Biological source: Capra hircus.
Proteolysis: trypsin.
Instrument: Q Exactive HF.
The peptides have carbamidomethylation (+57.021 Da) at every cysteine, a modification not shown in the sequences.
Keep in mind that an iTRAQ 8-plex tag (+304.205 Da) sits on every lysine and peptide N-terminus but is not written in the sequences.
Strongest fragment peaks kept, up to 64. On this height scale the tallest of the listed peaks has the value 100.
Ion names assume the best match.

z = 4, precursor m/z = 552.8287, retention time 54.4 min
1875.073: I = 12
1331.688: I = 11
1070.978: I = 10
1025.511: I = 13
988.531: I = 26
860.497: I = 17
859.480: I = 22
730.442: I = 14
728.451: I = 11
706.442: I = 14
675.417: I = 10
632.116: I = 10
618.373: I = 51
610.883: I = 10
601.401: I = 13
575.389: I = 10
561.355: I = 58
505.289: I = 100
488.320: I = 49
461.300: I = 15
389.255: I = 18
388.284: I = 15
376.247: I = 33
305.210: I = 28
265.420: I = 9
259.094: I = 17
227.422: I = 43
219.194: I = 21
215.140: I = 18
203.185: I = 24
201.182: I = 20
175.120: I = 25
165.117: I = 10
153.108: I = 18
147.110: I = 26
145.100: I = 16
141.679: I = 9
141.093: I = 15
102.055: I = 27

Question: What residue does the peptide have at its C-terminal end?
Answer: Arginine, R.

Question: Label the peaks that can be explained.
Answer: 175.120 is y1 +R; 389.255 is y3 +TL; 488.320 is y4 +V; 601.401 is y5 +I; 730.442 is y6 +E; 859.480 is y7 +E; 988.531 is y8 +E; 376.247 is b1 +A; 505.289 is b2 +E; 618.373 is b3 +L; 561.355 is b5^2 +AK; 610.883 is b6^2 +V; 675.417 is b7^2 +E; 215.140 is TL internal; 102.055 is imm. E; 305.210 is intact tag

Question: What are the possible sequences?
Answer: AELAKVEEEIVTLR
Probability: 99%